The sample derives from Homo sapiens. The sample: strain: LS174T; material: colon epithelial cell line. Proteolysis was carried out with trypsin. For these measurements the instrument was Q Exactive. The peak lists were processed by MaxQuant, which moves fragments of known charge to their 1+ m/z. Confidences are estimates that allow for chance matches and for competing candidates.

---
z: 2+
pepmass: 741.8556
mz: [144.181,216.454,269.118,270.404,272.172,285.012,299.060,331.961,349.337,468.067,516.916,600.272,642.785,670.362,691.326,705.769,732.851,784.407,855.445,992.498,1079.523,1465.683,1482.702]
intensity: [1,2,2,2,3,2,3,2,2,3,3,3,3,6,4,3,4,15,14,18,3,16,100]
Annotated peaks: [(272.17, "y2 +PR"), (670.36, "y7"), (784.41, "y8 +N"), (855.45, "y9 +A"), (992.50, "y10 +H"), (1079.52, "y11 +S"), (691.33, "y14++ +TNS"), (732.85, "precursor-H2O++"), (1482.70, "precursor")]
Candidates:
1) TTNSSHANGAAQAPR, 99%
Elemental formula: C58H95N23O23 | Precursor error: -0.3 ppm | Intensity explained: 77% | Cleavages seen: 7 of 14 | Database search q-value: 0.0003 | Protein's organism: Homo sapiens | Precursor neutral mass: 1481.697 Da